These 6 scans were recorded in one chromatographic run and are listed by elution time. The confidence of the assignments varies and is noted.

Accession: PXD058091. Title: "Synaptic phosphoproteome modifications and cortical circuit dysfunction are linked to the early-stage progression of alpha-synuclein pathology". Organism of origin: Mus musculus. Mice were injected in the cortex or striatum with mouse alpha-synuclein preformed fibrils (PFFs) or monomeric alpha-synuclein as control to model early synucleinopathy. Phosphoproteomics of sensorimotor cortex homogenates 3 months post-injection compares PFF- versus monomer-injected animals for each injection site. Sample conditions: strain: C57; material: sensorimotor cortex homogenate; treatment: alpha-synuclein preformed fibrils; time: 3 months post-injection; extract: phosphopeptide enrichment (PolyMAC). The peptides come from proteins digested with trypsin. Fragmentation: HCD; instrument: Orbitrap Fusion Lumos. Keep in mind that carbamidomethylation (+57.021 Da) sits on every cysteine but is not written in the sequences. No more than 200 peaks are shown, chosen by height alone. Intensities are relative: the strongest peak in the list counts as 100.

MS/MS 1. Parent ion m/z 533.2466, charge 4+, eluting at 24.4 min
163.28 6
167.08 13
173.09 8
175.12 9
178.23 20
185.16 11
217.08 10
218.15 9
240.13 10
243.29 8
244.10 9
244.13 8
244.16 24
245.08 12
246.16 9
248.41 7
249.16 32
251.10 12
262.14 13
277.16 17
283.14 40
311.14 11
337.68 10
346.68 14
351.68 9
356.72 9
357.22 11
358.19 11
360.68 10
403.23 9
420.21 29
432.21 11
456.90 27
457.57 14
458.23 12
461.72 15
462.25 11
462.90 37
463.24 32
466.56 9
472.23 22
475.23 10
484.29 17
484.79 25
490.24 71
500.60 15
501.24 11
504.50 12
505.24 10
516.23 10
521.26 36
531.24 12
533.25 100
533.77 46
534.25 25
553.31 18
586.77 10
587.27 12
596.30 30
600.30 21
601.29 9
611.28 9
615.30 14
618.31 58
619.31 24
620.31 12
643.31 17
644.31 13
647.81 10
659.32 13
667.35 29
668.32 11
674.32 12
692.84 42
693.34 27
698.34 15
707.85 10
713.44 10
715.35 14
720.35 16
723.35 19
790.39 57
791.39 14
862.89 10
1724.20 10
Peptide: VKDEFTAEKEAS(+79.97)PPTSADK - probable, 85%
Interpreted peaks: 244.13 is y(2)-H2O | 262.14 is y(2) | 351.68 is b(6)-H2O++ | 358.19 is y(7)++ | 360.68 is b(6)++ | 420.21 is y(4) | 472.23 is b(4) | 521.26 is y(5) | 600.30 is y(6)-H2O | 601.29 is b(5)-H2O | 618.31 is y(6) | 619.31 is y(6) isotope | 620.31 is y(6) 2nd isotope | 659.32 is b(12)-H3PO4++ | 698.34 is y(7)-NH3 | 707.85 is b(13)-H3PO4++ | 715.35 is y(7) | 720.35 is b(6)

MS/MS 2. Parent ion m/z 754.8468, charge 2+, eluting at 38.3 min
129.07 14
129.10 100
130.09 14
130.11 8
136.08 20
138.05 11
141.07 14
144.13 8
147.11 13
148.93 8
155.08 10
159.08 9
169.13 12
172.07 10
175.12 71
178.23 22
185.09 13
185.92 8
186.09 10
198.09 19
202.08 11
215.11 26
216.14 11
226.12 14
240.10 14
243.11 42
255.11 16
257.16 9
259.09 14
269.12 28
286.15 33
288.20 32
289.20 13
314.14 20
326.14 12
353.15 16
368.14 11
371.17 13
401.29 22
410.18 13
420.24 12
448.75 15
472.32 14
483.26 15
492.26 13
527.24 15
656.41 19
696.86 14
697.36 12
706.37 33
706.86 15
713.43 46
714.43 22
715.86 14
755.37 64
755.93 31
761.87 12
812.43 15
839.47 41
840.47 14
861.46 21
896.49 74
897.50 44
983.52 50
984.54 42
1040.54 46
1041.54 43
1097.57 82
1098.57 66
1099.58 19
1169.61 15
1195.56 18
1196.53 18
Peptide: AGGGAGGSGGS(+79.97)GPSAILR - confident, 99%
Interpreted peaks: 129.07 is b(2) | 141.07 is int SA-H2O | 155.08 is int GP | 159.08 is int SA | 172.07 is int GGG | 175.12 is y(1) | 185.09 is int PS | 186.09 is b(3) | 202.08 is int GGS | 215.11 is a(4) | 243.11 is b(4) | 286.15 is a(5) | 288.20 is y(2) | 314.14 is b(5) | 353.15 is b(6)-H2O | 371.17 is b(6) | 401.29 is y(3) | 410.18 is b(7)-H2O | 420.24 is y(9)-H3PO4++ | 448.75 is y(10)-H3PO4++ | 472.32 is y(4) | 492.26 is y(11)-H3PO4++ | 656.41 is y(6) | 713.43 is y(7) | 714.43 is y(7) isotope | 839.47 is y(9)-H3PO4 | 840.47 is y(9)-H3PO4 isotope | 896.49 is y(10)-H3PO4 | 897.50 is y(10)-H3PO4 isotope | 983.52 is y(11)-H3PO4 | 1040.54 is y(12)-H3PO4 | 1041.54 is y(12)-H3PO4 isotope | 1097.57 is y(13)-H3PO4 | 1098.57 is y(13)-H3PO4 isotope | 1099.58 is y(13)-H3PO4 2nd isotope | 1195.56 is y(13)

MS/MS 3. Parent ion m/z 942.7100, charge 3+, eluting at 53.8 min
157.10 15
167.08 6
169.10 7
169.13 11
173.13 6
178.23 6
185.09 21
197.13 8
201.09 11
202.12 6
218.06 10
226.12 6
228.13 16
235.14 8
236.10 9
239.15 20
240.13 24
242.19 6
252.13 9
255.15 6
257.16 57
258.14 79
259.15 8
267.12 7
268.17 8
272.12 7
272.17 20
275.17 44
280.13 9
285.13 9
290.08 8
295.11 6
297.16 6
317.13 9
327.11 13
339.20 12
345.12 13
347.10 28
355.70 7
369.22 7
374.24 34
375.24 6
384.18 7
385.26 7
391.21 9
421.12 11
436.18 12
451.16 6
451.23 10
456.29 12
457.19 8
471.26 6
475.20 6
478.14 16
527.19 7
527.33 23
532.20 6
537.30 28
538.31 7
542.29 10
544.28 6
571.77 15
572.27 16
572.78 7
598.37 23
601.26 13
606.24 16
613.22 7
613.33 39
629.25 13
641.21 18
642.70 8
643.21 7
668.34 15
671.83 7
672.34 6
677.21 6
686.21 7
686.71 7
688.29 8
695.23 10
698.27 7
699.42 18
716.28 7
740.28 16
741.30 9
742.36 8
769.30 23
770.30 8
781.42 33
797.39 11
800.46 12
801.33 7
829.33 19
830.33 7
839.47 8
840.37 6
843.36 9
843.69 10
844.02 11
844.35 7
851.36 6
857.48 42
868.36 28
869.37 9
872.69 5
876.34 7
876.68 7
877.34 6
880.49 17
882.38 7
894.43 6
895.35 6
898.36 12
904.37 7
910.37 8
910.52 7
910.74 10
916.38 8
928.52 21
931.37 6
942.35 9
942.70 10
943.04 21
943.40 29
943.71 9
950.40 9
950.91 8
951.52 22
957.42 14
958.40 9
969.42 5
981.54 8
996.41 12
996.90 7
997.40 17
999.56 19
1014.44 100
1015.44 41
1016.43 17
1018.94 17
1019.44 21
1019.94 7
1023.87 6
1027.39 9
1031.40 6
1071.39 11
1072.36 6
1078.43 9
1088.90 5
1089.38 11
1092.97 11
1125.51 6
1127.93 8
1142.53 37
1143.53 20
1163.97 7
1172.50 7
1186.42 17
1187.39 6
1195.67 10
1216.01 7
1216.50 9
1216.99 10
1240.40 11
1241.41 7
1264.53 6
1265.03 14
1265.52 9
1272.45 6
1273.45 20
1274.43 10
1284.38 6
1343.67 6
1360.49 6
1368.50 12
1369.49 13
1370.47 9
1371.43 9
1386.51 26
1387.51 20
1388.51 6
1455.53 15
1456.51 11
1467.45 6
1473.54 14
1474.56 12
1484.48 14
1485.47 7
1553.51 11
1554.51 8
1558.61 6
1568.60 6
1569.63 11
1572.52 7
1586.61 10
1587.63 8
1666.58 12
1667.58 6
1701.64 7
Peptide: (+42.01)-ASPSCFHS(+79.97)EDEDSLKGCEMYVQK - probable, 95%
Interpreted peaks: 201.09 is b(2) | 257.16 is y(2)-H2O | 258.14 is y(2)-NH3 | 259.15 is y(2)-NH3 isotope | 272.12 is int SPS | 275.17 is y(2) | 280.13 is b(3)-H2O | 327.11 is int PSC-H2O | 345.12 is int PSC | 347.10 is int GCE | 374.24 is y(3) | 375.24 is y(3) isotope | 421.12 is int CEM | 475.20 is int KGCE | 478.14 is int GCEM | 527.19 is b(5)-H2O | 532.20 is int SCFH | 537.30 is y(4) | 538.31 is y(4) isotope | 571.77 is y(9)++ | 572.27 is y(9)++ isotope | 572.78 is y(9)++ 2nd isotope | 629.25 is int PSCFH | 668.34 is y(5) | 671.83 is y(11)++ | 672.34 is y(11)++ isotope | 797.39 is y(6) | 801.33 is a(7) | 829.33 is b(7) | 830.33 is b(7) isotope | 898.36 is b(8)-H3PO4 | 942.70 is prec+++ | 943.04 is prec+++ isotope | 950.40 is y(16)-H3PO4++ | 950.91 is y(16)-H3PO4++ isotope | 957.42 is y(7) | 997.40 is y(8)-NH3 | 1014.44 is y(8) | 1015.44 is y(8) isotope | 1018.94 is y(17)-H3PO4++ | 1019.44 is y(17)-H3PO4++ isotope | 1019.94 is y(17)-H3PO4++ 2nd isotope | 1027.39 is b(9)-H3PO4 | 1071.39 is b(18)-NH3++ | 1125.51 is y(9)-NH3 | 1142.53 is y(9) | 1143.53 is y(9) isotope | 1172.50 is y(19)-H3PO4++ | 1216.01 is y(20)-H3PO4++ | 1216.50 is y(20)-H3PO4++ isotope | 1240.40 is b(10) | 1241.41 is b(10) isotope | 1264.53 is y(21)-H3PO4++ | 1265.03 is y(21)-H3PO4++ isotope | 1386.51 is b(12)-H3PO4 | 1387.51 is b(12)-H3PO4 isotope | 1388.51 is b(12)-H3PO4 2nd isotope | 1473.54 is b(13)-H3PO4 | 1484.48 is b(12) | 1586.61 is b(14)-H3PO4 | 1587.63 is b(14)-H3PO4 isotope | 1666.58 is b(14)-H2O | 1667.58 is b(14)-H2O isotope

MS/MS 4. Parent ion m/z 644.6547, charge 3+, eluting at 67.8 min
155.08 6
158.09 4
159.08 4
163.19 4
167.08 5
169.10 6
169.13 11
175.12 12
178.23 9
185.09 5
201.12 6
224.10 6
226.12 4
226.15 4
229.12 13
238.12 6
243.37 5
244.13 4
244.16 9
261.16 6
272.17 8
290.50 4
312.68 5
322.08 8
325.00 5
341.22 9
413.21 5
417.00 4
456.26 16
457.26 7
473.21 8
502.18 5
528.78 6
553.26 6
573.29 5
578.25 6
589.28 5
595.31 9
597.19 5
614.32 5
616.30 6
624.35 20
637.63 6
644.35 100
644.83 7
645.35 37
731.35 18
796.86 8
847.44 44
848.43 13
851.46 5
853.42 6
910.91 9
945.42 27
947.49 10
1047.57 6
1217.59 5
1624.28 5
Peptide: ESITSAVVSLPGS(+79.97)PAPSPR - probable, 90%
Interpreted peaks: 158.09 is y(1)-NH3 | 175.12 is y(1) | 272.17 is y(2) | 312.68 is y(6)++ | 322.08 is int PGS(+79.97) | 456.26 is y(4) | 457.26 is y(4) isotope | 589.28 is b(6) | 624.35 is y(6) | 847.44 is y(9)-H3PO4 | 945.42 is y(9)

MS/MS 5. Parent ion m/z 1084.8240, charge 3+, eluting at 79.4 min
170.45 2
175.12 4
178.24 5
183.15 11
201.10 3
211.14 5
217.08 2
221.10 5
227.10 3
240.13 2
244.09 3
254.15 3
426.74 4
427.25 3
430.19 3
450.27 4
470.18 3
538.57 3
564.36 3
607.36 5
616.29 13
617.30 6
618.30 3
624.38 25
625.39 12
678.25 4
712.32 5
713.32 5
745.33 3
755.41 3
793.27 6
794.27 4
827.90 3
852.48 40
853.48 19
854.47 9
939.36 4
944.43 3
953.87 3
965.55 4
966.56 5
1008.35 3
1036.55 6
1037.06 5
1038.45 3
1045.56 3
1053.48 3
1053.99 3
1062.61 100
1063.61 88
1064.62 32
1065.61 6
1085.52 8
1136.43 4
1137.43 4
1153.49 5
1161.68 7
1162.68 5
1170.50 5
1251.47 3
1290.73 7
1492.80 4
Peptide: QRGS(+79.97)WDSQQDGSGYESDGAVPLPMPGPVVR - likely, 75%; alternatively QRGSWDS(+79.97)QQDGSGYESDGAVPLPMPGPVVR - unlikely, 10%
The fragments leave the site open.
Interpreted peaks, assuming the first: 175.12 is y(1) | 183.15 is int PL-CO | 211.14 is int PL | 217.08 is int ES | 244.09 is int QD | 254.15 is int GPV | 426.74 is y(8)++ | 427.25 is y(8)++ isotope | 450.27 is int PGPVV | 607.36 is y(6)-NH3 | 624.38 is y(6) | 625.39 is y(6) isotope | 712.32 is b(6)-H3PO4 | 713.32 is b(6)-H3PO4 isotope | 852.48 is y(8) | 853.48 is y(8) isotope | 965.55 is y(9) | 966.56 is y(9) isotope | 1008.35 is b(8)-NH3 | 1062.61 is y(10) | 1063.61 is y(10) isotope | 1064.62 is y(10) 2nd isotope | 1065.61 is y(10) 3rd isotope | 1161.68 is y(11) | 1162.68 is y(11) isotope

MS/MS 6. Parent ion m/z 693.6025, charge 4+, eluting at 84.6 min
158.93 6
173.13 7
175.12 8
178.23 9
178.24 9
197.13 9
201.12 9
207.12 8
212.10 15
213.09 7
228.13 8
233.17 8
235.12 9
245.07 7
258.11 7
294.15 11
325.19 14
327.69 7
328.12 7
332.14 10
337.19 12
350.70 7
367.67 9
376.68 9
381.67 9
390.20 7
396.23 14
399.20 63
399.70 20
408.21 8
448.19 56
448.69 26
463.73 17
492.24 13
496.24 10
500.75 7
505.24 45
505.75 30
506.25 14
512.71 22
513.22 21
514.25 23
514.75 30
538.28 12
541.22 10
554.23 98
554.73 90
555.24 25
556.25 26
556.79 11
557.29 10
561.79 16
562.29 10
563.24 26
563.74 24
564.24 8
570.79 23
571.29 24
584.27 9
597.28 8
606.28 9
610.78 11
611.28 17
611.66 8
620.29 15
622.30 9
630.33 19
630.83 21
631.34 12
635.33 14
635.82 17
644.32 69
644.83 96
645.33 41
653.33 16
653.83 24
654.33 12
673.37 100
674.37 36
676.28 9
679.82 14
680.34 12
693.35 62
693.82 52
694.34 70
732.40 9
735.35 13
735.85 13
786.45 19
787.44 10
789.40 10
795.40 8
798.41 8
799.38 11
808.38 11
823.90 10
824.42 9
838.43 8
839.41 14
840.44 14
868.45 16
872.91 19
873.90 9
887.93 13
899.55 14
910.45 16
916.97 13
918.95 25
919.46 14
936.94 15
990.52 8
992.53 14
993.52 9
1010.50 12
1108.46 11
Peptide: VGHFDPVTRS(+79.97)PLTQEQLIPNLAMK - likely, 65%; alternatively VGHFDPVTRSPLT(+79.97)QEQLIPNLAMK - unlikely, 20%; alternatively VGHFDPVT(+79.97)RSPLTQEQLIPNLAMK - unlikely, 5%
The fragments leave the site open.
Interpreted peaks, assuming the first: 294.15 is b(3) | 337.19 is y(6)++ | 556.25 is b(5) | 673.37 is y(6) | 674.37 is y(6) isotope | 735.35 is b(13)-H2O++ | 735.85 is b(13)-H2O++ isotope | 786.45 is y(7) | 799.38 is b(14)-H2O++ | 808.38 is b(14)++ | 872.91 is b(15)++ | 899.55 is y(8) | 936.94 is b(16)++ | 1010.50 is y(17)++